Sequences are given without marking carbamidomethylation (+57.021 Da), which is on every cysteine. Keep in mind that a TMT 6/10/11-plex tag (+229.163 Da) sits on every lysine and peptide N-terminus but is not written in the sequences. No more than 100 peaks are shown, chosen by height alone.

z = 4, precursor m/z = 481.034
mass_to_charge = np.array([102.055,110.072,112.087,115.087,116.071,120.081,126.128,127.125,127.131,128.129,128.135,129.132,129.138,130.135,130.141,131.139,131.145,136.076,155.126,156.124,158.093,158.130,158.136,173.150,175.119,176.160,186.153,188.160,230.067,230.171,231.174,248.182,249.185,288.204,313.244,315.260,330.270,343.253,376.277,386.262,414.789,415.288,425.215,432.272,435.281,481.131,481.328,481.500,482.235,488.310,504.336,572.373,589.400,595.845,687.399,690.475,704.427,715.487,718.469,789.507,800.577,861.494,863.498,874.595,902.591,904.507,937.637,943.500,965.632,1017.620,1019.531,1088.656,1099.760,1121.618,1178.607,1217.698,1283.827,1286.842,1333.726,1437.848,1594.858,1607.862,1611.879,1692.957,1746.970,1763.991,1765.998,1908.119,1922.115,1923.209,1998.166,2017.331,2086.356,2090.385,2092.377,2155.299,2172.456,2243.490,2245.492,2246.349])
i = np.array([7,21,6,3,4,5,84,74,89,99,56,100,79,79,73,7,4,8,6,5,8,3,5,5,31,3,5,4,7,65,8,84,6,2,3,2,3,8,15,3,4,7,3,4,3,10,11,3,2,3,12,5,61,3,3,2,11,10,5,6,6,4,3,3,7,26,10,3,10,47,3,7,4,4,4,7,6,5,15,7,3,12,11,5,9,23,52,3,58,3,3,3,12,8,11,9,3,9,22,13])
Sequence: MKALDAEDGKR (very high)
PTMs: only the fixed ones; Elemental formula: C74[13C]12H148N19[15N]3O24S; Calculated monoisotopic mass: 1920.1071 Da; Share of listed intensity explained: 62%; Bond coverage: 8 of 10; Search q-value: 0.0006; Taxon: Homo sapiens; Measured neutral mass: 1920.107 Da; Residues whose order the peaks leave open: M1-K2, G9-K10
Assigned peaks: 129.13: tag reporter, 128.13: tag reporter, 127.13: tag reporter, 126.13: tag reporter, 130.14: tag reporter, 129.14: tag reporter, 127.13: tag reporter, 130.14: tag reporter, 230.17: intact tag, 589.40: y3, 128.14: tag reporter, 1017.62: b5, 175.12: y1, 904.51: y6, 704.43: y4, 158.09: y1-NH3, 231.17: intact tag M+1, 1088.66: b6, 1217.70: b7, 902.59: b4, 131.14: tag reporter, 102.06: imm(E), 789.51: b3, 112.09: imm(R-NH3), 572.37: y3-NH3, 718.47: b2, 131.15: tag reporter, 687.40: y4-NH3, 1019.53: y7, 874.60: a4, 690.48: a2

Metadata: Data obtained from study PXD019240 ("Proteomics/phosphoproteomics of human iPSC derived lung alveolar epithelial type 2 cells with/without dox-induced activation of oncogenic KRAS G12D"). Sample origin: Homo sapiens. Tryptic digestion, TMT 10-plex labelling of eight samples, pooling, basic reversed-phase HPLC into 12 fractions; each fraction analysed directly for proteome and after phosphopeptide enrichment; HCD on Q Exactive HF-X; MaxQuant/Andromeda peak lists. Protein digestion was performed with trypsin. MS/MS acquired on Q Exactive HF-X. Where isotope peaks gave a fragment's charge, it was converted to its singly charged m/z.